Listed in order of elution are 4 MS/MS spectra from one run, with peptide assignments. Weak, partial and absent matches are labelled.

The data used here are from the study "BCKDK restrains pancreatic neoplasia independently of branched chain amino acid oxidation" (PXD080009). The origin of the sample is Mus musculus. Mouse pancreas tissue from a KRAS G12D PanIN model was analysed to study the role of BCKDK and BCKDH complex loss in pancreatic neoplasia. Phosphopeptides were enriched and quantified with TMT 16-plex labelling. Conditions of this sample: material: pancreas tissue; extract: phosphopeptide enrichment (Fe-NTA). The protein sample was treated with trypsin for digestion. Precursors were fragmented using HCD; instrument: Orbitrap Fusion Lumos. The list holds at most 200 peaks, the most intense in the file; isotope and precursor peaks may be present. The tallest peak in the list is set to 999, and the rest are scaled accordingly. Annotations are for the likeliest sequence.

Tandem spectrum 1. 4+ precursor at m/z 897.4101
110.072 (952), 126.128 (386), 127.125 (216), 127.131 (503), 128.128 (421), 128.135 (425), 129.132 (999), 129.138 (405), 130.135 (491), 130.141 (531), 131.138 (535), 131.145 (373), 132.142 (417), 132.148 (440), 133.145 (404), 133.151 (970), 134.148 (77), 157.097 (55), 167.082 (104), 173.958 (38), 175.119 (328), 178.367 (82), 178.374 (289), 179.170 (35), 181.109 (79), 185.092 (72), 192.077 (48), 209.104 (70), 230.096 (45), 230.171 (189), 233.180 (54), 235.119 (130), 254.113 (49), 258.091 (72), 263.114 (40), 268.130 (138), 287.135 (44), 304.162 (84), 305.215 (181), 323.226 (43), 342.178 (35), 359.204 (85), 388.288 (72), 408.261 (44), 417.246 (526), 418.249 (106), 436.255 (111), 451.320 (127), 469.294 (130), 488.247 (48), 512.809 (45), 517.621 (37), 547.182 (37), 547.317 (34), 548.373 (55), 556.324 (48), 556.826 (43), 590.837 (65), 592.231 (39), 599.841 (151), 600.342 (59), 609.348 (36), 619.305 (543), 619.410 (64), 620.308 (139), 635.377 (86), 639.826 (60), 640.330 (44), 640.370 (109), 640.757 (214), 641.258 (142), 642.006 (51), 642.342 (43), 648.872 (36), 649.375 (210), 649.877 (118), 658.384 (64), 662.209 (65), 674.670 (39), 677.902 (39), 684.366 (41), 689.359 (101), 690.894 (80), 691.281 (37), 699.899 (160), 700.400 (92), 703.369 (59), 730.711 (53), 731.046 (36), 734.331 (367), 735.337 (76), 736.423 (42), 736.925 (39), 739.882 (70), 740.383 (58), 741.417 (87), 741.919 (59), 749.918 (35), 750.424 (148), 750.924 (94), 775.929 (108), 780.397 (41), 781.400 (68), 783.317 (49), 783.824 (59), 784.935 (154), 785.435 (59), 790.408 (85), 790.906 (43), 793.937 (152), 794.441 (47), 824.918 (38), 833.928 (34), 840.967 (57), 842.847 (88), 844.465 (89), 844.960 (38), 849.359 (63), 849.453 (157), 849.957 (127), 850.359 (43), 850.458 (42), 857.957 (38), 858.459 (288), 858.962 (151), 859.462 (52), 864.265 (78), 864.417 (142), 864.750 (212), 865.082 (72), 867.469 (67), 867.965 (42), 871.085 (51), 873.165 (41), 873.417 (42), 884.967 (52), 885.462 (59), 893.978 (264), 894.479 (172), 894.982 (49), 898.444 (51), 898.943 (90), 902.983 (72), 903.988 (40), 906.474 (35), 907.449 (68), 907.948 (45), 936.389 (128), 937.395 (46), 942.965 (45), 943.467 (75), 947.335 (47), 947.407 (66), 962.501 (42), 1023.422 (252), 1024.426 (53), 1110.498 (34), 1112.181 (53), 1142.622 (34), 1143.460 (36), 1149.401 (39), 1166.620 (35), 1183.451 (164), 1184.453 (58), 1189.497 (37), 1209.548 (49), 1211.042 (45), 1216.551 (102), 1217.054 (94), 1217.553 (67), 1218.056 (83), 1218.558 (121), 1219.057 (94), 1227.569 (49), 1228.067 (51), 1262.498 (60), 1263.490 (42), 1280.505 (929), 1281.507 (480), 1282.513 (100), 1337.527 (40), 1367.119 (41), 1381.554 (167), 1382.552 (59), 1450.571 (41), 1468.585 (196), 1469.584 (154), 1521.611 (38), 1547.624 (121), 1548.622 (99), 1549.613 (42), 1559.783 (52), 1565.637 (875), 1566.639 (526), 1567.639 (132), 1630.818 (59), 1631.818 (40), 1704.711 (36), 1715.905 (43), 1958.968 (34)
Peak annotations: 175.119 [y1]; 304.162 [y2]; 417.246 [y3]; 619.305 [y5]; 734.331 [y6]; 849.359 [y7]; 936.389 [y8]; 1023.422 [y9]; 1183.451 [y10]; 592.231 [y10++]; 1280.505 [y11]; 640.757 [y11++]; 1381.554 [y12]; 691.281 [y12++]; 1468.585 [y13]; 1565.637 [y14]; 783.317 [y14++]; 1189.497 [y22++]; 436.255 [b1]; 907.449 [b11++]; 942.965 [b12++]; 674.670 [b13+++]; 287.135 [y2-NH3]; 1262.498 [y11-H2O]; 1450.571 [y13-H2O]; 1547.624 [y14-H2O]; 842.847 [y15-H2O++]; 469.294 [b3-H3PO4++]; 512.809 [b4-H3PO4++]; 556.324 [b5-H3PO4++]; 599.841 [b6-H3PO4++]; 639.826 [b6-H2O++]; 649.375 [b7-H3PO4++]; 689.359 [b7-H2O++]; 699.899 [b8-H3PO4++]; 739.882 [b8-H2O++]; 750.424 [b9-H3PO4++]; 790.408 [b9-H2O++]; 793.937 [b10-H3PO4++]; 833.928 [b10-H2O++]; 1715.905 [b11-H3PO4]; 858.459 [b11-H3PO4++]; 893.978 [b12-H3PO4++]; 962.501 [b13-H3PO4++]; 408.261 [a1]; 157.097 [int. PS-CO]; 167.082 [int. PS-H2O]; 181.109 [int. AH-CO]; 185.092 [int. PS]; 209.104 [int. AH]; 230.096 [int. PC(+57.02)-CO]; 235.119 [int. HP]; 258.091 [int. PC(+57.02)]; 547.182 [int. PC(+57.02)SSD]; 662.209 [int. PC(+57.02)SSDD]; 110.072 [imm(H)]; 305.215 [intact tag]; 126.128 [reporter ion]; 127.125 [reporter ion]; 127.131 [reporter ion]; 128.128 [reporter ion]; 128.135 [reporter ion]; 129.132 [reporter ion]; 129.138 [reporter ion]; 130.135 [reporter ion]; 130.141 [reporter ion]; 131.138 [reporter ion]; 131.145 [reporter ion]; 132.142 [reporter ion]; 132.148 [reporter ion]; 133.145 [reporter ion]; 133.151 [reporter ion]; 134.148 [reporter ion]; 418.249 [y3 isotope]; 556.826 [b5-H3PO4++ isotope]; 600.342 [b6-H3PO4++ isotope]; 620.308 [y5 isotope]; 640.330 [b6-H2O++ isotope]; 641.258 [y11++ isotope]; 649.877 [b7-H3PO4++ isotope]; 700.400 [b8-H3PO4++ isotope]; 735.337 [y6 isotope]; 740.383 [b8-H2O++ isotope]; 750.924 [b9-H3PO4++ isotope]; 783.824 [y14++ isotope]; 790.906 [b9-H2O++ isotope]; 794.441 [b10-H3PO4++ isotope]; 850.359 [y7 isotope]; 858.962 [b11-H3PO4++ isotope]; 859.462 [b11-H3PO4++ 2nd isotope]; 894.479 [b12-H3PO4++ isotope]; 894.982 [b12-H3PO4++ 2nd isotope]; 907.948 [b11++ isotope]; 937.395 [y8 isotope]; 943.467 [b12++ isotope]; 1024.426 [y9 isotope]; 1184.453 [y10 isotope]; 1263.490 [y11-H2O isotope]; 1281.507 [y11 isotope]; 1282.513 [y11 2nd isotope]; 1382.552 [y12 isotope]; 1469.584 [y13 isotope]; 1548.622 [y14-H2O isotope]; 1549.613 [y14-H2O 2nd isotope]; 1566.639 [y14 isotope]; 1567.639 [y14 2nd isotope]
Rank 1: (+304.21)-MK(+304.21)S(+79.97)SSSVTTSEAHPSTPC(+57.02)SSDDSDLER (confidence 90%); or (+304.21)-MK(+304.21)SS(+79.97)SSVTTSEAHPSTPC(+57.02)SSDDSDLER (confidence 5%)
Localization is not certain.
Precursor error: +0.4 ppm | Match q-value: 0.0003 | Protein: Vasodilator-stimulated phosphoprotein (Vasp, P70460) | Position in protein: 315-341 | Order not fixed by the main ion series: K2-S5, S6-E11, S23-D24

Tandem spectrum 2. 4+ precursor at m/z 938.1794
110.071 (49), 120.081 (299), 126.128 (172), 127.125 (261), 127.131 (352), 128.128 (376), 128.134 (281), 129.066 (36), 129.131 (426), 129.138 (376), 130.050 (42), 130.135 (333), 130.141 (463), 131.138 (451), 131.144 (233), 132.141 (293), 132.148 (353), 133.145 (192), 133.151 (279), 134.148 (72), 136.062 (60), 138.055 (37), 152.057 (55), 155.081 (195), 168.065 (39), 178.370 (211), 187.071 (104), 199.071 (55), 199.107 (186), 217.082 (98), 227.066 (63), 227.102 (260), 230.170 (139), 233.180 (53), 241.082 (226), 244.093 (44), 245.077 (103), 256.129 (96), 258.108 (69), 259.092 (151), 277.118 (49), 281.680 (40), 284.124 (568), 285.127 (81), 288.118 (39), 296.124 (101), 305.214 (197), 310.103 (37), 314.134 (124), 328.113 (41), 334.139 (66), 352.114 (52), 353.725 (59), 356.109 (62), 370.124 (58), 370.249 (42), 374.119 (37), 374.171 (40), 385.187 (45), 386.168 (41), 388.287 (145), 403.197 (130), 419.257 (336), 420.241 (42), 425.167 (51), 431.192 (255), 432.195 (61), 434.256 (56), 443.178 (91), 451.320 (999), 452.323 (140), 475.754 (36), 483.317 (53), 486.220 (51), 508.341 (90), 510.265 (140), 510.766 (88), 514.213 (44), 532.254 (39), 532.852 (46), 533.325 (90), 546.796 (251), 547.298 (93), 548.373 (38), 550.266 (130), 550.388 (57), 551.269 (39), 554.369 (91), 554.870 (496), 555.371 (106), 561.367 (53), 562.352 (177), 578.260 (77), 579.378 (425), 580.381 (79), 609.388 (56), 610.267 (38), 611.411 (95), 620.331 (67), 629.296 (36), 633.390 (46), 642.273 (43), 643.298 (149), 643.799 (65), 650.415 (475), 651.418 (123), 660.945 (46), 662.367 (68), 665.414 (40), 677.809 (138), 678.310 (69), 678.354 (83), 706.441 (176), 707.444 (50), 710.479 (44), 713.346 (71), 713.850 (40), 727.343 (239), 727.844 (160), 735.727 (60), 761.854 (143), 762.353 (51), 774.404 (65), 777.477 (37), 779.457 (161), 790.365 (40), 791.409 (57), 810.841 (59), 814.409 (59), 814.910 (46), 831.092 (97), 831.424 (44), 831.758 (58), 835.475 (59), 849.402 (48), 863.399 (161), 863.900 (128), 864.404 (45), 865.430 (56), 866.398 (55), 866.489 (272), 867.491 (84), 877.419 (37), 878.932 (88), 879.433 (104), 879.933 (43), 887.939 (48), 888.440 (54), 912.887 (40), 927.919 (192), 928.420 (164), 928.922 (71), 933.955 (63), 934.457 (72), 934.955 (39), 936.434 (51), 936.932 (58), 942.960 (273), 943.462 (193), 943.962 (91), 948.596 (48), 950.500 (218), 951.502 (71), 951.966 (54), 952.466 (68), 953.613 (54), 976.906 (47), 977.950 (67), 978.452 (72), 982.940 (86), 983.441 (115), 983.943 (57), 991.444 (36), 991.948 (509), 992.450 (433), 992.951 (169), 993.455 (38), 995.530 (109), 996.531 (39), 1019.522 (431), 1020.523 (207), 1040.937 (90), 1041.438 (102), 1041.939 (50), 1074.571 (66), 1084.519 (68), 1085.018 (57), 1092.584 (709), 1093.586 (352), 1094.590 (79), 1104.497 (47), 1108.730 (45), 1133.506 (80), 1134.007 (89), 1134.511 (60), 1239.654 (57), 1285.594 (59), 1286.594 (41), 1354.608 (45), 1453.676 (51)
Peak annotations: 451.320 [y1]; 579.378 [y2]; 650.415 [y3]; 779.457 [y4]; 866.489 [y5]; 995.530 [y6]; 1092.584 [y7]; 546.796 [y7++]; 1239.654 [y8]; 620.331 [y8++]; 419.257 [b1]; 835.475 [b4]; 950.500 [b5]; 475.754 [b5++]; 1285.594 [b8]; 643.298 [b8++]; 976.906 [b14++]; 1040.937 [b15++]; 561.367 [y2-H2O]; 562.352 [y2-NH3]; 281.680 [y2-NH3++]; 633.390 [y3-NH3]; 1074.571 [y7-H2O]; 1019.522 [b6-H3PO4]; 510.265 [b6-H3PO4++]; 1354.608 [b9-H3PO4]; 677.809 [b9-H3PO4++]; 1453.676 [b10-H3PO4]; 727.343 [b10-H3PO4++]; 810.841 [b11-H2O++]; 863.399 [b13-H3PO4++]; 927.919 [b14-H3PO4++]; 991.948 [b15-H3PO4++]; 1133.506 [b18-H3PO4++]; 155.081 [int. PG]; 187.071 [int. GE]; 199.071 [int. ES-H2O]; 199.107 [int. PE-CO]; 217.082 [int. ES]; 227.102 [int. PE]; 258.108 [int. QE]; 277.118 [int. EF]; 284.124 [int. PGE]; 288.118 [int. SEA]; 296.124 [int. PES-H2O]; 314.134 [int. PES]; 334.139 [int. GEF]; 374.171 [int. FPE]; 386.168 [int. QEQ]; 431.192 [int. PGEF]; 443.178 [int. PESE]; 514.213 [int. PESEA]; 532.254 [int. PYRD]; 578.260 [int. PGEFF]; 642.273 [int. PESEAQ]; 120.081 [imm(F)]; 305.214 [intact tag]; 126.128 [reporter ion]; 127.125 [reporter ion]; 127.131 [reporter ion]; 128.128 [reporter ion]; 128.134 [reporter ion]; 129.131 [reporter ion]; 129.138 [reporter ion]; 130.135 [reporter ion]; 130.141 [reporter ion]; 131.138 [reporter ion]; 131.144 [reporter ion]; 132.141 [reporter ion]; 132.148 [reporter ion]; 133.145 [reporter ion]; 133.151 [reporter ion]; 134.148 [reporter ion]; 285.127 [int. PGE isotope]; 432.195 [int. PGEF isotope]; 452.323 [y1 isotope]; 510.766 [b6-H3PO4++ isotope]; 547.298 [y7++ isotope]; 580.381 [y2 isotope]; 643.799 [b8++ isotope]; 651.418 [y3 isotope]; 678.310 [b9-H3PO4++ isotope]; 727.844 [b10-H3PO4++ isotope]; 863.900 [b13-H3PO4++ isotope]; 864.404 [b13-H3PO4++ 2nd isotope]; 867.491 [y5 isotope]; 928.420 [b14-H3PO4++ isotope]; 928.922 [b14-H3PO4++ 2nd isotope]; 951.502 [b5 isotope]; 992.450 [b15-H3PO4++ isotope]; 992.951 [b15-H3PO4++ 2nd isotope]; 993.455 [b15-H3PO4++ 3rd isotope]; 996.531 [y6 isotope]; 1020.523 [b6-H3PO4 isotope]; 1041.438 [b15++ isotope]; 1041.939 [b15++ 2nd isotope]; 1093.586 [y7 isotope]; 1094.590 [y7 2nd isotope]; 1134.007 [b18-H3PO4++ isotope]; 1134.511 [b18-H3PO4++ 2nd isotope]; 1286.594 [b8 isotope]
Rank 1: (+304.21)-NPYRDS(+79.97)PAS(+79.97)VSGQEQPGEFFPESEAQK(+304.21) (confidence 99%)
Precursor error: -1.6 ppm | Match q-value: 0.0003 | Protein: Protein transport protein Sec16B (Sec16b, Q91XT4) | Position in protein: 177-203 | Order not fixed by the main ion series: P2-R4, S6-A8, S9-E14, P16-F19

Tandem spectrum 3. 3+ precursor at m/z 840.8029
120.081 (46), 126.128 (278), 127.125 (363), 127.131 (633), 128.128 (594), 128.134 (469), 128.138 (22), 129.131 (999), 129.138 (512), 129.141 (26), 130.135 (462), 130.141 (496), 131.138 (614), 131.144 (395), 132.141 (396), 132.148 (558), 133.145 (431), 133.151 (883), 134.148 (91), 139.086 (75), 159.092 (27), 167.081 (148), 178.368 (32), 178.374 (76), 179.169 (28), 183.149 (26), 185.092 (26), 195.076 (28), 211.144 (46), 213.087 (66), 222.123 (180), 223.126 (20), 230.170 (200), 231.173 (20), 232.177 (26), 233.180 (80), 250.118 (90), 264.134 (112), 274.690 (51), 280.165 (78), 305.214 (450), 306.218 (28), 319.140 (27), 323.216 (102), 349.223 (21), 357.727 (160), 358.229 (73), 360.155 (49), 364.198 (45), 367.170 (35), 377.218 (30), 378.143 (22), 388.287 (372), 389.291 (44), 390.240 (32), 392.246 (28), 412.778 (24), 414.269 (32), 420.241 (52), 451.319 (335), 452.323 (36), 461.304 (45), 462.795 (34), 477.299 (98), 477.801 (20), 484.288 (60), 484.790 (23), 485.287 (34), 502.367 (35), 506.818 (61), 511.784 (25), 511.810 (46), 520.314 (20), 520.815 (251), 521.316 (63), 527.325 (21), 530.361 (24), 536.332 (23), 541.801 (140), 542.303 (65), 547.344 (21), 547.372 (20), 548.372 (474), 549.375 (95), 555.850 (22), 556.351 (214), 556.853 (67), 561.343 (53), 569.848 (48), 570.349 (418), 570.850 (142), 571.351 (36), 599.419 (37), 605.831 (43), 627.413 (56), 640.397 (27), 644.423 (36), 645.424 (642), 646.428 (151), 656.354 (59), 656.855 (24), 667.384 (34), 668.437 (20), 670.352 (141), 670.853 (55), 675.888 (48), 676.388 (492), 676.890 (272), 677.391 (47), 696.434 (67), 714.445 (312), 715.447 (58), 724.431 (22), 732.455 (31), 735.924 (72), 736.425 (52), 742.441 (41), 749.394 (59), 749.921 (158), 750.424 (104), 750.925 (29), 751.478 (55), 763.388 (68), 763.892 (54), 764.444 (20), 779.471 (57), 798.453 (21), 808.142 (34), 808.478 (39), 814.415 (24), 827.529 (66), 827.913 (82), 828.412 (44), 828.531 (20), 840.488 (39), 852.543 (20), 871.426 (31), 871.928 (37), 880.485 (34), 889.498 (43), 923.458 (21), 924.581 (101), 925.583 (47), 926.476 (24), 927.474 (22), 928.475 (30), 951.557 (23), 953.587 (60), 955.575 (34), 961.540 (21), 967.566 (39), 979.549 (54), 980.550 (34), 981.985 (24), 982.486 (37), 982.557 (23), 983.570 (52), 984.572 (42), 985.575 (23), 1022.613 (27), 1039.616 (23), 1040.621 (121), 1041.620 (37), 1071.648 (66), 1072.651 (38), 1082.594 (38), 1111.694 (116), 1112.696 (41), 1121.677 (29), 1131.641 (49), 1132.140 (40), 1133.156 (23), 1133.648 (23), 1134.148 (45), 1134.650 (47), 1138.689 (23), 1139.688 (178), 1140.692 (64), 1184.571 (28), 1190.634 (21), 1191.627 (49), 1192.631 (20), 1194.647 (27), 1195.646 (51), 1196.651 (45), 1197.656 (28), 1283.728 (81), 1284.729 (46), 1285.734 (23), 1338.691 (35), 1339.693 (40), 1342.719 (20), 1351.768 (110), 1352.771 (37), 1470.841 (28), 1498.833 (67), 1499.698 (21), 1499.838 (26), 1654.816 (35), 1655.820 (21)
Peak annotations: 451.319 [y1]; 548.372 [y2]; 274.690 [y2++]; 645.424 [y3]; 323.216 [y3++]; 511.784 [y6++]; 392.246 [b1]; 412.778 [b2++]; 953.587 [b3]; 477.299 [b3++]; 1040.621 [b4]; 520.815 [b4++]; 1139.688 [b5]; 570.349 [b5++]; 1351.768 [b7]; 676.388 [b7++]; 1498.833 [b8]; 749.921 [b8++]; 798.453 [b9++]; 530.361 [y2-H2O]; 627.413 [y3-H2O]; 714.445 [y4-H3PO4]; 357.727 [y4-H3PO4++]; 827.529 [y5-H3PO4]; 414.269 [y5-H3PO4++]; 924.581 [y6-H3PO4]; 462.795 [y6-H3PO4++]; 1071.648 [y7-H3PO4]; 536.332 [y7-H3PO4++]; 1283.728 [y9-H3PO4]; 1022.613 [b4-H2O]; 511.810 [b4-H2O++]; 1121.677 [b5-H2O]; 561.343 [b5-H2O++]; 667.384 [b7-H2O++]; 889.498 [b11-H3PO4++]; 1111.694 [a5]; 1470.841 [a8]; 808.142 [parent-H3PO4+++]; 183.149 [int. PL-CO]; 185.092 [int. PD-CO]; 211.144 [int. PL]; 213.087 [int. PD]; 360.155 [int. PDF]; 378.143 [int. PLS(+79.97)]; 120.081 [imm(F)]; 305.214 [intact tag]; 126.128 [reporter ion]; 127.125 [reporter ion]; 127.131 [reporter ion]; 128.128 [reporter ion]; 128.134 [reporter ion]; 128.138 [reporter ion]; 129.131 [reporter ion]; 129.138 [reporter ion]; 129.141 [reporter ion]; 130.135 [reporter ion]; 130.141 [reporter ion]; 131.138 [reporter ion]; 131.144 [reporter ion]; 132.141 [reporter ion]; 132.148 [reporter ion]; 133.145 [reporter ion]; 133.151 [reporter ion]; 134.148 [reporter ion]; 306.218 [intact tag isotope]; 358.229 [y4-H3PO4++ isotope]; 452.323 [y1 isotope]; 477.801 [b3++ isotope]; 521.316 [b4++ isotope]; 549.375 [y2 isotope]; 570.850 [b5++ isotope]; 571.351 [b5++ 2nd isotope]; 646.428 [y3 isotope]; 676.890 [b7++ isotope]; 677.391 [b7++ 2nd isotope]; 715.447 [y4-H3PO4 isotope]; 750.424 [b8++ isotope]; 750.925 [b8++ 2nd isotope]; 808.478 [parent-H3PO4+++ isotope]; 828.531 [y5-H3PO4 isotope]; 925.583 [y6-H3PO4 isotope]; 1041.620 [b4 isotope]; 1072.651 [y7-H3PO4 isotope]; 1112.696 [a5 isotope]; 1140.692 [b5 isotope]; 1284.729 [y9-H3PO4 isotope]; 1285.734 [y9-H3PO4 2nd isotope]; 1352.771 [b7 isotope]; 1499.838 [b8 isotope]
Rank 1: (+304.21)-SK(+304.21)ESVPDFPLS(+79.97)PPK(+304.21) (confidence 99%)
Precursor error: +0.4 ppm | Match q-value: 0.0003 | Protein: Stathmin (Stmn1, P54227) | Position in protein: 28-41 | Order not fixed by the main ion series: P6-D7, L10-S11

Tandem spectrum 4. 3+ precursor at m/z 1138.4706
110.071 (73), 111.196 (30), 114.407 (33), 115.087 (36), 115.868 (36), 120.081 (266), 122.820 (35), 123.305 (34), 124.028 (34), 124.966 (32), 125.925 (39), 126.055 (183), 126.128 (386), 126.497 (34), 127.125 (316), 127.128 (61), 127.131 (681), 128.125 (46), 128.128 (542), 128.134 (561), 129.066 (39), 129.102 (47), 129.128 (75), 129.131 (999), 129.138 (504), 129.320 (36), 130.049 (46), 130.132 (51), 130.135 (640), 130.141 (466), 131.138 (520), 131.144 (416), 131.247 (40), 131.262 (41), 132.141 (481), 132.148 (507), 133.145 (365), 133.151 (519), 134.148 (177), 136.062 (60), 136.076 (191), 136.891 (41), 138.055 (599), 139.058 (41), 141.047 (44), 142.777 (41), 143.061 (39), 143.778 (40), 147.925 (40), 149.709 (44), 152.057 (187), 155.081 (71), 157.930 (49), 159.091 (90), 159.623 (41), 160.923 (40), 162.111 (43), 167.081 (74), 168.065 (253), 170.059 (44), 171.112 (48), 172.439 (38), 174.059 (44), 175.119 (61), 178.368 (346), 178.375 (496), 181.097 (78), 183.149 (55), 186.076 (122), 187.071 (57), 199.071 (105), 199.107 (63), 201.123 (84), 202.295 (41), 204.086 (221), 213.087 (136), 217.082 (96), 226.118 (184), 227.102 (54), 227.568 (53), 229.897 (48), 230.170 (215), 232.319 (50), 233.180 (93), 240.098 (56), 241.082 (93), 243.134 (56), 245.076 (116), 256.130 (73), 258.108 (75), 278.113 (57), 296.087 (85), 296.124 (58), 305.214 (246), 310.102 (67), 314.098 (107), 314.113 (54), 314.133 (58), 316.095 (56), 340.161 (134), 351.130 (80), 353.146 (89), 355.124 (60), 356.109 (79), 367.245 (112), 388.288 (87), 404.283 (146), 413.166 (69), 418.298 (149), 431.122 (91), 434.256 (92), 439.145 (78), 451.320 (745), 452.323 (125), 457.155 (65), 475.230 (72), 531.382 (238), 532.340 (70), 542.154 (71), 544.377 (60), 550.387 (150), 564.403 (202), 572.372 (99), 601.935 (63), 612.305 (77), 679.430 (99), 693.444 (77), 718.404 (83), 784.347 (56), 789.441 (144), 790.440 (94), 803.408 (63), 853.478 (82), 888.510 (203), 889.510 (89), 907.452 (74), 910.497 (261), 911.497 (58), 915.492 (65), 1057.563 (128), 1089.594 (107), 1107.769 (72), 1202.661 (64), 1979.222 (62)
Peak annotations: 451.320 [y1]; 564.403 [y2]; 693.444 [y3]; 853.478 [y4]; 910.497 [y5]; 1057.563 [y6]; 174.059 [b1]; 120.081 [imm(F)]; 136.076 [imm(Y)]; 305.214 [intact tag]; 126.128 [reporter ion]; 127.125 [reporter ion]; 127.128 [reporter ion]; 127.131 [reporter ion]; 128.125 [reporter ion]; 128.128 [reporter ion]; 128.134 [reporter ion]; 129.128 [reporter ion]; 129.131 [reporter ion]; 129.138 [reporter ion]; 130.132 [reporter ion]; 130.135 [reporter ion]; 130.141 [reporter ion]; 131.138 [reporter ion]; 131.144 [reporter ion]; 132.141 [reporter ion]; 132.148 [reporter ion]; 133.145 [reporter ion]; 133.151 [reporter ion]; 134.148 [reporter ion]; 452.323 [y1 isotope]; 911.497 [y5 isotope]
Rank 1: (+42.01)-MEDS(+79.97)MDMDMS(+79.97)PLRPQNYLFGC(+57.02)ELK(+304.21) (confidence 60%); or (+42.01)-MEDSMDMDMS(+79.97)PLRPQNY(+79.97)LFGC(+57.02)ELK(+304.21) (confidence 25%)
Localization is not certain.
Protein: Nucleophosmin (Npm1, Q61937) | Position in protein: 1-24